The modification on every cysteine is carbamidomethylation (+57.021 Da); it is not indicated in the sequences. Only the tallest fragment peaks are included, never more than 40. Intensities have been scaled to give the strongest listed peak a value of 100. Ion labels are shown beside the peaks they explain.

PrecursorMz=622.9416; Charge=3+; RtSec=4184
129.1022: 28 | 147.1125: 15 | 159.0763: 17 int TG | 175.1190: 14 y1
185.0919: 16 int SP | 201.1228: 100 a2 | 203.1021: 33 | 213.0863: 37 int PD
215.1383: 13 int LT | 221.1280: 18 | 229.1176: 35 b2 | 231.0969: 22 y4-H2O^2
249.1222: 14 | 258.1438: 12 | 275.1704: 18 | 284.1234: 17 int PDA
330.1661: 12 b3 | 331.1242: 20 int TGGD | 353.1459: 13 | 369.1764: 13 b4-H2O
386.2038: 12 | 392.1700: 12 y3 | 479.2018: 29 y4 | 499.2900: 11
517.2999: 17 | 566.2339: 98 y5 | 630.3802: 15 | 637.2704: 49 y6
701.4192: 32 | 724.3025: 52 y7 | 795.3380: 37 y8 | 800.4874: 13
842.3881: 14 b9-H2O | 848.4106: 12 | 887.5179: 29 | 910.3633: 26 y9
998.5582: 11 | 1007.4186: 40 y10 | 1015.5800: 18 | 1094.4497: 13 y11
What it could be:
* DLTGGDLTSPDASASSCGR (almost certain)
Mods: only the fixed ones; Molecular formula: C72H119N23O33S; Mass error: -1.7 ppm; Matched intensity: 68%; Cleavages seen: 12 of 18; From protein: Neurabin-1 (Ppp1r9a, H3BJD6); Location: 364-382; Species: Mus musculus; Order taken from the database: D1-L2, G4-T8, C17-G18

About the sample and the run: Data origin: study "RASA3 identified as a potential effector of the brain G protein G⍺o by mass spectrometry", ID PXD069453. The biological source of the sample is Mus musculus. Conditions of this sample: material: whole brain lysate immunoprecipitate; treatment: anti-Gαo IP, GDP; dose: 100 µM nucleotide; extract: gel plug in-gel tryptic digest. The proteins were cleaved with trypsin. These spectra were measured on Q Exactive Plus.